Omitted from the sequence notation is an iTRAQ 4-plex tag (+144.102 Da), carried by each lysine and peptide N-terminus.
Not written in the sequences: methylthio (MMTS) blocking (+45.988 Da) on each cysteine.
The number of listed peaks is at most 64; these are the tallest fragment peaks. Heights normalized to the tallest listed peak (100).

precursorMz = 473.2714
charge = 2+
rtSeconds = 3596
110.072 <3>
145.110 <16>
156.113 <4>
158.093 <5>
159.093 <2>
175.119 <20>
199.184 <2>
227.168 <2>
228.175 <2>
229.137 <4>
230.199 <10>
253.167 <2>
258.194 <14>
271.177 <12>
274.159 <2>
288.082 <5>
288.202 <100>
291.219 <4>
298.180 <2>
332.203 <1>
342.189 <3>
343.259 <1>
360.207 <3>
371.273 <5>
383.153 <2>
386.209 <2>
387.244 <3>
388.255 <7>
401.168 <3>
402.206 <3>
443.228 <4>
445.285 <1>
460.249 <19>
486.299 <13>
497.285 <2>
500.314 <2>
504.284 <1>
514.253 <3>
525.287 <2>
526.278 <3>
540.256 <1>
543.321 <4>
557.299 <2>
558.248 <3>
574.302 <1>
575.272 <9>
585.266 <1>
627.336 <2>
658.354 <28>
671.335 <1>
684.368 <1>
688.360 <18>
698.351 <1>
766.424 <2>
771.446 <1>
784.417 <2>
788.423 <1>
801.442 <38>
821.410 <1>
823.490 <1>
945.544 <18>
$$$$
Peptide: LIDGDLR
Confidence: tentative
Lower-ranked matches: IIDGDLR, tentative
Peaks accounted for under the best match:
288.202: y(2)
658.354: b(5)
175.119: y(1)
460.249: y(4)
945.544: parent
688.360: y(6)
145.110: tag ion
258.194: b(1)
486.299: b(3)
271.177: y(2)-NH3
230.199: a(1)
575.272: y(5)
288.082: int(DGD)
371.273: b(2)
158.093: y(1)-NH3
543.321: b(4)
443.228: y(4)-NH3
558.248: y(5)-NH3
401.168: int(IDGD)
386.209: y(3)-NH3
671.335: y(6)-NH3
771.446: b(6)

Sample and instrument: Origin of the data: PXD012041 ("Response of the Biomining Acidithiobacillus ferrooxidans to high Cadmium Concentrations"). The sample analysed here came from Acidithiobacillus ferrooxidans ATCC 53993. Sample details: strain: ATCC 53993; material: cells; itraq mix: control (114), adapted to 100 mM CdSO4 (115), 60 min shock in 75 mM CdSO4 (116). Protease: trypsin. The mass spectrometer used for acquisition was TripleTOF 5600.